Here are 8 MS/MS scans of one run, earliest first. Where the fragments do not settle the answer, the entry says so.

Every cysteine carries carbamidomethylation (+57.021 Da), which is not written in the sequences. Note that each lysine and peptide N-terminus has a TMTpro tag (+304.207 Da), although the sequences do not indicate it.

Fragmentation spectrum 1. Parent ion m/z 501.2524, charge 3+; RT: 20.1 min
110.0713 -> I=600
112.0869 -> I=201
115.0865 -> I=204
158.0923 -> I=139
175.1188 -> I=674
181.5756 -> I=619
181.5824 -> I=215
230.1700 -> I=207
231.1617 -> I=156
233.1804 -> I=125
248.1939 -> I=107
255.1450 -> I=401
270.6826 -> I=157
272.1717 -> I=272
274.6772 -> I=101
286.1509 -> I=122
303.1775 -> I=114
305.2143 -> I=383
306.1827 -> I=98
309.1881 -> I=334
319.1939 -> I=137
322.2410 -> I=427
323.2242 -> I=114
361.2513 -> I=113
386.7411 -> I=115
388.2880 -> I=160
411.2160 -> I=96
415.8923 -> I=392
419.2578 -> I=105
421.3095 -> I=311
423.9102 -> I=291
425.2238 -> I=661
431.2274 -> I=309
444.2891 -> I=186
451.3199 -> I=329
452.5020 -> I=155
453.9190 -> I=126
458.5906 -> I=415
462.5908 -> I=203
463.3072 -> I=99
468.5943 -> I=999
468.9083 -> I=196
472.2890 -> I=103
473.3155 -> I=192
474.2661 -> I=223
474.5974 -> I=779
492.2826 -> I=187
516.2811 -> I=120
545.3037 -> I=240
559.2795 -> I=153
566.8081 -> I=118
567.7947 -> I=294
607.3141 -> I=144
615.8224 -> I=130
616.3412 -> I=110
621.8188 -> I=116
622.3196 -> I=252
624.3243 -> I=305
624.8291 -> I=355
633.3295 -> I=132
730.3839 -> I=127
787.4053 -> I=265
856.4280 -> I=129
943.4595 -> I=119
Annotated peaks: 175.1188 = y1; 272.1717 = y2; 474.2661 = y4; 545.3037 = y5; 616.3412 = y6; 730.3839 = y8; 787.4053 = y9; 231.1617 = b1²⁺; 274.6772 = b2²⁺; 158.0923 = y1-NH3; 255.1450 = y2-NH3; 856.4280 = y10-H3PO4; 943.4595 = y11-H3PO4; 309.1881 = b3-H3PO4²⁺; 516.2811 = b9-H3PO4²⁺; 566.8081 = b10-H3PO4²⁺; 468.5943 = precursor-H3PO4³⁺; 112.0869 = Imm-R-NH3; 305.2143 = tag ion
Proposed peptide: RSS(ph)GGGAATTPR
ID confidence: 95%
Lower-ranked matches: RS(ph)SGGGAATTPR (prob. 5%)
The peaks do not settle the modification site.
Molecular formula: C51[13C]7H102N19[15N]2O23P
Precursor mass error: -1.1 ppm
Cleavages seen: 9 of 11

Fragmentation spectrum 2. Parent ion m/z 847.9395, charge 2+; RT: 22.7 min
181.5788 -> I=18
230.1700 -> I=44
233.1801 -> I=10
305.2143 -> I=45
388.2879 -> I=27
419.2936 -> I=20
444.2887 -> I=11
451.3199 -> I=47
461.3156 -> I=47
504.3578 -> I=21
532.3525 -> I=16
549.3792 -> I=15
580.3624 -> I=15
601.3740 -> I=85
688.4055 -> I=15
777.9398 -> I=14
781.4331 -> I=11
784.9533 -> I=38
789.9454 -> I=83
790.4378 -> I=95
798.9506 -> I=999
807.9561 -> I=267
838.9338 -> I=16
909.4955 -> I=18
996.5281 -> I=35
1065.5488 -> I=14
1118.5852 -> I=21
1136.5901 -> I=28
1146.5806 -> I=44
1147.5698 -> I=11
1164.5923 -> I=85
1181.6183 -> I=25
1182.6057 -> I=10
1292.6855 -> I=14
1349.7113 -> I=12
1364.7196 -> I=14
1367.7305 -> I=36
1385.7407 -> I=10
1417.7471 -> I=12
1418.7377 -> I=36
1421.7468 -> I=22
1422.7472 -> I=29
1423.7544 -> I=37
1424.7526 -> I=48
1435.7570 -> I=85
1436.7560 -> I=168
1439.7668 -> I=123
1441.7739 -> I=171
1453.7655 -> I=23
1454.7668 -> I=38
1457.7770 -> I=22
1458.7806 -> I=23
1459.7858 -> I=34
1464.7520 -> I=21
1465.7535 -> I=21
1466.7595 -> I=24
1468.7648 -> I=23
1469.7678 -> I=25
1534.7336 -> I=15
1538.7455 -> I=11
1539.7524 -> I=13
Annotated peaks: 451.3199 = y1; 580.3624 = y2; 909.4955 = y6; 996.5281 = y7; 461.3156 = b1; 532.3525 = b2; 1065.5488 = y8-H3PO4; 1136.5901 = y9-H3PO4; 601.3740 = b3-H3PO4; 688.4055 = b4-H3PO4; 1146.5806 = b9-H3PO4; 504.3578 = a2; 798.9506 = precursor-H3PO4²⁺; 838.9338 = precursor-H2O²⁺; 305.2143 = tag ion
Proposed peptide: RAS(ph)SGGSQEK
ID confidence: 95%
Molecular formula: C54[13C]14H118N17[15N]4O26P
Precursor mass error: -0.1 ppm
Cleavages seen: 6 of 9

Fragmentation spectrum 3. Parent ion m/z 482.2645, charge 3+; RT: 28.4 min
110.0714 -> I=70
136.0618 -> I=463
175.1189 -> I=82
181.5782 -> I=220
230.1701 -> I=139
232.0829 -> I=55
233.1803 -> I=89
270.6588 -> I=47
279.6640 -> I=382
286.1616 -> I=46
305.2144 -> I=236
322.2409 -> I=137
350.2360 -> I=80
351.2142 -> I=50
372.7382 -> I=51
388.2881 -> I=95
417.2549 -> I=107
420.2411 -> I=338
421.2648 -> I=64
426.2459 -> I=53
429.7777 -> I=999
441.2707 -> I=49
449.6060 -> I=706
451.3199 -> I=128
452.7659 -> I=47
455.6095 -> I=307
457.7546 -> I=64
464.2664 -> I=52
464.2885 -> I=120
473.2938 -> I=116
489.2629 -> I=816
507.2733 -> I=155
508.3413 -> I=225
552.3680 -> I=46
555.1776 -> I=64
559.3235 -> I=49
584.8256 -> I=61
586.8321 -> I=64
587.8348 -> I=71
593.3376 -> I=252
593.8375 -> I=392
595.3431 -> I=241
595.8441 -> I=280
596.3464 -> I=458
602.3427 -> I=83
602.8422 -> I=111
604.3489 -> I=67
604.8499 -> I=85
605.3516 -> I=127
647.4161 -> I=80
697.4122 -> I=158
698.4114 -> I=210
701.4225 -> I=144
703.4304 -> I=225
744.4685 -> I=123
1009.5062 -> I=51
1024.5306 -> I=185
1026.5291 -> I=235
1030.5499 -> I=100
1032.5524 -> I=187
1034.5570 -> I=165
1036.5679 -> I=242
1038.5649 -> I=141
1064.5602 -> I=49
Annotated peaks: 451.3199 = y1; 508.3413 = y2; 429.7777 = y5²⁺; 420.2411 = b1; 647.4161 = y3-NH3; 744.4685 = y4-NH3; 372.7382 = y4-NH3²⁺; 421.2648 = y5-NH3²⁺; 464.2885 = y6-H3PO4²⁺; 489.2629 = b2-H3PO4; 449.6060 = precursor-H3PO4³⁺; 351.2142 = int PPR; 305.2144 = tag ion
Proposed peptide: DS(ph)PPRGK
ID confidence: 98%
Molecular formula: C47[13C]14H104N13[15N]4O20P
Precursor mass error: -1.1 ppm
Cleavages seen: 4 of 6

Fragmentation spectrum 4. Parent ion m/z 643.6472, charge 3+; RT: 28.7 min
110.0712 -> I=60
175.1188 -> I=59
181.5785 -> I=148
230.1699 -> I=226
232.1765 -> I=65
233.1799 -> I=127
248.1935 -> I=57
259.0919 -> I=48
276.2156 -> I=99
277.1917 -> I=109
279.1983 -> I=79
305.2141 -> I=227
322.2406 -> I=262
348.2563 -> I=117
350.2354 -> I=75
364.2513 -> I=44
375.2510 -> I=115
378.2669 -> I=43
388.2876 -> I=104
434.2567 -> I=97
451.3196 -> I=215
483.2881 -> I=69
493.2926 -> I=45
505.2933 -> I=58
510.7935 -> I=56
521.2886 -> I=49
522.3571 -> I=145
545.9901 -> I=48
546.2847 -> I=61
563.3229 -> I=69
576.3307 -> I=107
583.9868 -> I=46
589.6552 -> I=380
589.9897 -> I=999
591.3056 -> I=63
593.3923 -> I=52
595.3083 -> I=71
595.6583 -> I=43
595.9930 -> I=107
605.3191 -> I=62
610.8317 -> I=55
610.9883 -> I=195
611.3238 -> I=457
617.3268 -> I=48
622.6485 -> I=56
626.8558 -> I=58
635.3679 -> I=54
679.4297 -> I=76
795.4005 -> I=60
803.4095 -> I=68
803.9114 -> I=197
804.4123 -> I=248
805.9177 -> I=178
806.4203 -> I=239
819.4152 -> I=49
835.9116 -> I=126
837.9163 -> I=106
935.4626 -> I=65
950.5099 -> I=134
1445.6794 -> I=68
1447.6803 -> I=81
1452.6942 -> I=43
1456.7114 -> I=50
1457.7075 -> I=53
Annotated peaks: 451.3196 = y1; 522.3571 = y2; 593.3923 = y3; 375.2510 = y4²⁺; 483.2881 = y6²⁺; 434.2567 = b1; 521.2886 = b2; 493.2926 = a2; 610.9883 = precursor-H3PO4³⁺; 305.2141 = tag ion
Proposed peptide: ESM(ox)S(ph)ETDRAAK
ID confidence: 80%
Lower-ranked matches: ES(ph)M(ox)SETDRAAK (prob. 5%); none of these (prob. 15%)
The peaks do not settle the modification site.

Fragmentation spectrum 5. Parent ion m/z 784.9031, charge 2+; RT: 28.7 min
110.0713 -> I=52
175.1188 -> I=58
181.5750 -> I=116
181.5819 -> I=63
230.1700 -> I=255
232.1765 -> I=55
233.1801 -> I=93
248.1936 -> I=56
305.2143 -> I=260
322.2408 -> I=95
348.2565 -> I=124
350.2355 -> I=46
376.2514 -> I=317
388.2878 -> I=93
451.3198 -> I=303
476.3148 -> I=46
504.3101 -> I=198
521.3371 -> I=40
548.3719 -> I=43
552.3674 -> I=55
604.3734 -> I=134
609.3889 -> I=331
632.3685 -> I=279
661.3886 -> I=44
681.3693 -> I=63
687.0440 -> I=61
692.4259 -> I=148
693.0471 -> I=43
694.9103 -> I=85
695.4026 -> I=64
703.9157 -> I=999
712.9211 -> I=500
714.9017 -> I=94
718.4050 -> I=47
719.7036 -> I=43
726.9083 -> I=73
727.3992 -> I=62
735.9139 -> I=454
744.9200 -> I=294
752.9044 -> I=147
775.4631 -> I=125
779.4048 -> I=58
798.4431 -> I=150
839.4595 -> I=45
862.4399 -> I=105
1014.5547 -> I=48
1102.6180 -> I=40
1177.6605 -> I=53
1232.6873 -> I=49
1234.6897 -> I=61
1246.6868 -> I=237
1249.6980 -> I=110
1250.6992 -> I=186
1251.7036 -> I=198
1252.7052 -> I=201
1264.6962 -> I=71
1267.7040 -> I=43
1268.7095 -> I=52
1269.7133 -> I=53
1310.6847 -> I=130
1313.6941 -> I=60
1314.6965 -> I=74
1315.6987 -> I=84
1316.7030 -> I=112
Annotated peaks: 451.3198 = y1; 552.3674 = y2; 609.3889 = y3; 376.2514 = b1; 504.3101 = b2; 632.3685 = b3; 779.4048 = b4; 692.4259 = y4-H3PO4; 839.4595 = y5-H3PO4; 862.4399 = b5-H3PO4; 348.2565 = a1; 476.3148 = a2; 604.3734 = a3; 735.9139 = precursor-H3PO4²⁺; 752.9044 = precursor-CH4SO²⁺; 305.2143 = tag ion
Proposed peptide: AQQM(ox)T(ph)GTK
ID confidence: 99%
Molecular formula: C50[13C]14H112N13[15N]4O23PS
Precursor mass error: -0.6 ppm
Cleavages seen: 7 of 7

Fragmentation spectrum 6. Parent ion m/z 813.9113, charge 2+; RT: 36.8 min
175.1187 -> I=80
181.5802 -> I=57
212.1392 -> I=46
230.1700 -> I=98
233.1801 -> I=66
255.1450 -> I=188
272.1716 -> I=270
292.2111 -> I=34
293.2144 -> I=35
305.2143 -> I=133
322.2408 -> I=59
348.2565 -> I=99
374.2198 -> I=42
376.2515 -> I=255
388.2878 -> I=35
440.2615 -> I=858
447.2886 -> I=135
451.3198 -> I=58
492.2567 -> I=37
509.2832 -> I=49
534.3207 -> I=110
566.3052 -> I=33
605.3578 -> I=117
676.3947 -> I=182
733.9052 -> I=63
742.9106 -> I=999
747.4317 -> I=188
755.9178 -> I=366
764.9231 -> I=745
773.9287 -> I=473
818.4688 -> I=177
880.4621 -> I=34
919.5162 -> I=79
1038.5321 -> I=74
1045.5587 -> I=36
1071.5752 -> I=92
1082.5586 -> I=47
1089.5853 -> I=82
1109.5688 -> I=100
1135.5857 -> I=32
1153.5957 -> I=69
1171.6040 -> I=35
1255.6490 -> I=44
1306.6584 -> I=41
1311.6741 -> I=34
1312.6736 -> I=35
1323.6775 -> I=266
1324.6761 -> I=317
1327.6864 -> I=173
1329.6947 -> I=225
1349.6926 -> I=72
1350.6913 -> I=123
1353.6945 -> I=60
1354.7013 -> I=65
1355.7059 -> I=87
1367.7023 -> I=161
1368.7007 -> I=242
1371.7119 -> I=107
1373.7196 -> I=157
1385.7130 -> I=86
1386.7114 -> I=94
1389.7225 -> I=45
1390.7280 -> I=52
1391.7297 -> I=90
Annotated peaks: 175.1187 = y1; 272.1716 = y2; 440.2615 = y4; 376.2515 = b1; 447.2886 = b2; 534.3207 = b3; 605.3578 = b4; 676.3947 = b5; 747.4317 = b6; 818.4688 = b7; 919.5162 = b8; 255.1450 = y2-NH3; 509.2832 = y5-H3PO4; 1082.5586 = y12-H3PO4; 1153.5957 = y13-H3PO4; 1089.5853 = b10-H3PO4; 348.2565 = a1; 764.9231 = precursor-H3PO4²⁺; 305.2143 = tag ion
Proposed peptide: AASAAAATTS(ph)PAPR
ID confidence: 75%
Lower-ranked matches: AASAAAATT(ph)SPAPR (prob. 20%)
The peaks do not settle the modification site.

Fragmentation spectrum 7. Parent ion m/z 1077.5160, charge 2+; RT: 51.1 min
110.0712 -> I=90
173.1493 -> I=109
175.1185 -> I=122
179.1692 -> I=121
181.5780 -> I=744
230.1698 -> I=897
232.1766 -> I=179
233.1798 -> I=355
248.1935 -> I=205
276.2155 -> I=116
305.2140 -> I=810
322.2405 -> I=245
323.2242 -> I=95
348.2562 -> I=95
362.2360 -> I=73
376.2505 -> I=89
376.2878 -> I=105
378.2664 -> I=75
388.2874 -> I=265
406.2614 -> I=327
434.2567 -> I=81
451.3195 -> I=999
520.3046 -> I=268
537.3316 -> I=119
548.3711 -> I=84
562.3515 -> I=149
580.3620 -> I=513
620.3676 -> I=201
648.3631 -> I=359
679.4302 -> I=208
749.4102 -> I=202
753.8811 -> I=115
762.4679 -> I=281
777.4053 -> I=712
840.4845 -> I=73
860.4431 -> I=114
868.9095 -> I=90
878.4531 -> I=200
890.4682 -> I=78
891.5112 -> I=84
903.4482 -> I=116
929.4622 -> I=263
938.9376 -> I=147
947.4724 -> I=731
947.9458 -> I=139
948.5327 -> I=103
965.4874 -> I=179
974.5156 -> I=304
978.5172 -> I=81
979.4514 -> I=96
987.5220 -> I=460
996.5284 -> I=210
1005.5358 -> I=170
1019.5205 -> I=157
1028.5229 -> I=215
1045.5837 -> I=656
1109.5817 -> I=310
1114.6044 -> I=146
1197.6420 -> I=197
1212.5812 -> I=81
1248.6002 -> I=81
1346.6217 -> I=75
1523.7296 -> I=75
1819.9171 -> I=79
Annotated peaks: 451.3195 = y1; 580.3620 = y2; 679.4302 = y3; 1109.5817 = y7; 406.2614 = b1; 520.3046 = b2; 648.3631 = b3; 777.4053 = b4; 878.4531 = b5; 562.3515 = y2-H2O; 762.4679 = y4-CH4SO; 891.5112 = y5-CH4SO; 948.5327 = y6-CH4SO; 1045.5837 = y7-CH4SO; 1212.5812 = y8-CH4SO; 860.4431 = b5-H2O; 947.4724 = b6-H3PO4; 378.2664 = a1; 620.3676 = a3; 749.4102 = a4; 1028.5229 = precursor-H3PO4²⁺; 305.2140 = tag ion
Proposed peptide: TNQETS(ph)PGEM(ox)VEK
ID confidence: 95%
Molecular formula: C74[13C]14H147N18[15N]4O35PS
Precursor mass error: -1.6 ppm
Cleavages seen: 9 of 12

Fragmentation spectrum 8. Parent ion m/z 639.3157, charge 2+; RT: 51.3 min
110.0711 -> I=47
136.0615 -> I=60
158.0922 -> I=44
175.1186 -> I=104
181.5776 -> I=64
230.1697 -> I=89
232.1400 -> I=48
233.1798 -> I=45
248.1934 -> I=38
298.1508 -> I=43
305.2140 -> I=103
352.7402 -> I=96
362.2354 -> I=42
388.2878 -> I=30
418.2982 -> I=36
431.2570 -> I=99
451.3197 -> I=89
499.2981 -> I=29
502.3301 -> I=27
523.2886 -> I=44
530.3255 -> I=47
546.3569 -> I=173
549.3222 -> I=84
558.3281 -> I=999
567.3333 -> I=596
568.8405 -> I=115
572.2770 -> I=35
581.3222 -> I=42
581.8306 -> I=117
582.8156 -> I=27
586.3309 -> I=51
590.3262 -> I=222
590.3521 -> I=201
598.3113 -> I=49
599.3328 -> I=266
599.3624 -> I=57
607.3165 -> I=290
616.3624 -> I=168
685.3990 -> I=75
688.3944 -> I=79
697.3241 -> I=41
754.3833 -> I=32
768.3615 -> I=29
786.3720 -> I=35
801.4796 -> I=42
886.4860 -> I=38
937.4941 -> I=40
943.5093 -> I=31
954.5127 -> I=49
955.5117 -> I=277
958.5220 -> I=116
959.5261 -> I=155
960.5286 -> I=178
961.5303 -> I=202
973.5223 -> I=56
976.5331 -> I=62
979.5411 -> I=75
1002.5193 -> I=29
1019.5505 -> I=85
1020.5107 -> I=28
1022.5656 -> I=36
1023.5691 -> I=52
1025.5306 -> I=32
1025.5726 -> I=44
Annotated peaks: 175.1186 = y1; 232.1400 = y2; 362.2354 = b1; 786.3720 = b5; 158.0922 = y1-NH3; 499.2981 = y5-CH4SO; 586.3309 = y6-CH4SO; 685.3990 = y7-CH4SO; 431.2570 = b2-H3PO4; 530.3255 = b3-H3PO4; 697.3241 = b4-H2O; 688.3944 = b5-H3PO4; 768.3615 = b5-H2O; 801.4796 = b6-H3PO4; 590.3262 = precursor-H3PO4²⁺; 607.3165 = precursor-CH4SO²⁺; 305.2140 = tag ion
Proposed peptide: GS(ph)VSALM(ox)GR
ID confidence: 90%
Molecular formula: C43[13C]7H90N13[15N]2O19PS
Precursor mass error: -0.2 ppm
Cleavages seen: 4 of 8

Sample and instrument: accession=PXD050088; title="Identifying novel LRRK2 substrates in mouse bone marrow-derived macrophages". Sample source (organism): Mus musculus. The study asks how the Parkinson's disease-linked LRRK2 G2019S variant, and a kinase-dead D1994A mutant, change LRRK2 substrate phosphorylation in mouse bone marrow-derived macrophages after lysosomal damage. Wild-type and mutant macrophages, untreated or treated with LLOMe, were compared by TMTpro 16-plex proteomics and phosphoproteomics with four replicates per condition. Proteins were digested with trypsin. Instrument = Orbitrap Eclipse; fragmentation = HCD.